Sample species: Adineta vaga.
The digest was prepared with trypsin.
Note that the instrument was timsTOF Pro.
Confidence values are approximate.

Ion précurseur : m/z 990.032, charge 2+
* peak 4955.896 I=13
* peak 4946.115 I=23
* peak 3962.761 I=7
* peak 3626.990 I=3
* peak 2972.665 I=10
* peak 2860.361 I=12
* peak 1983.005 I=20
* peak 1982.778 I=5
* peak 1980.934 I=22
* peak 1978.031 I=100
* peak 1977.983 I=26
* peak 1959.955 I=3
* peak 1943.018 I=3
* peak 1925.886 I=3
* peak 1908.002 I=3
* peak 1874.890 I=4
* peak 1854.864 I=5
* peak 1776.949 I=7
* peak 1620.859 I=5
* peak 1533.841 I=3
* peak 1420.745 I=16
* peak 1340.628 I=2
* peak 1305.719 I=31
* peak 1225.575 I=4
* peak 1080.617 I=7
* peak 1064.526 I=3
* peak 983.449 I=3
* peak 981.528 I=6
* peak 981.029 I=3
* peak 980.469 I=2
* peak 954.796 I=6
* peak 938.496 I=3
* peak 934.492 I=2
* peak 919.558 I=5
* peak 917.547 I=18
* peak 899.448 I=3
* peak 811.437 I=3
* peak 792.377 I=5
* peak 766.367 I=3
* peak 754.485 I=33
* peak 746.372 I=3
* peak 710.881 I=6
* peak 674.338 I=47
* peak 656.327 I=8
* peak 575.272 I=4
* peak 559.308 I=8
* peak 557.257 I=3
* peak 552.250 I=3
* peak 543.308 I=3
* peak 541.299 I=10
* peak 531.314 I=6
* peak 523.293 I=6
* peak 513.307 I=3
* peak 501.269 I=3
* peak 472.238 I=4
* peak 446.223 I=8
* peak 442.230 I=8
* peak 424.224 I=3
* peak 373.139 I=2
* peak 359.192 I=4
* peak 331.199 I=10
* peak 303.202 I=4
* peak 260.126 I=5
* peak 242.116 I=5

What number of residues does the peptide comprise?
It contains 18 residues.

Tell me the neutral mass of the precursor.
In daltons, 1978.049, from (m/z − 1.00728) × 2.

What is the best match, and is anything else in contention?
TTGVSIDPQYYPQIIGVK
Match probability: 99%
Other candidates: none in contention

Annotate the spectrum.
242.12  b3-18
260.13  b3
303.20  y3
331.20  a4
359.19  b4
446.22  b5
531.31  a6
541.30  b6-18
552.25  PQYY internal
559.31  b6
656.33  b7-18
674.34  b7
710.88  y12(2+)
754.49  y7
899.45  b9
917.55  y8
981.03  prec-18(2+)
981.53  prec-17(2+)
1080.62  y9
1225.58  b11
1305.72  y11
1420.75  y12
1533.84  y13
1620.86  y14
1776.95  y16